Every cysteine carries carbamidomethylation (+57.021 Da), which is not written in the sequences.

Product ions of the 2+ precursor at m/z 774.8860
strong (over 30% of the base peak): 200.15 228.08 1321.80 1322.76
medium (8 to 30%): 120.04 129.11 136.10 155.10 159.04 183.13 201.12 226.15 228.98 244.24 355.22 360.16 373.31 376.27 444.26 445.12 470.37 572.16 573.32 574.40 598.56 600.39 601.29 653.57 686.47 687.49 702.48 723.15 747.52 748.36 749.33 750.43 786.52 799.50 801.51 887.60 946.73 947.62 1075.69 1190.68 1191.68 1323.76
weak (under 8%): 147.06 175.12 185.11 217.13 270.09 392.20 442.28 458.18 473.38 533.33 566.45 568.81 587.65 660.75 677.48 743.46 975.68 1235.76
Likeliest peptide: NIMDEFLIEAEPK (99%)
PTMs: none
Elemental formula: C69H109N15O23S
Matched intensity: 52%
Cleavages seen: 11 of 12
Residues the ladder does not order: N1-I2
Annotated peaks: F immonium = 120.04, y1-H2O = 129.11, y1 = 147.06, a2 = 200.15, y2-H2O = 226.15, b2 = 228.08, y2 = 244.24, y3-H2O = 355.22, y3 = 373.31, y4 = 444.26, y5 = 573.32, y6 = 686.47, b6 = 750.43, y7 = 799.50, y8 = 946.73, y8+i = 947.62, y9 = 1075.69, y10 = 1190.68, y10+i = 1191.68, y11 = 1321.80, y11+i = 1322.76

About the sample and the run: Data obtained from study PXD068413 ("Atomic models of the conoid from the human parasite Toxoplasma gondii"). The material is from Toxoplasma gondii. The protease here was trypsin. The instrument used was Orbitrap Eclipse. Fragments were measured at unit resolution, so match them within 0.5 m/z.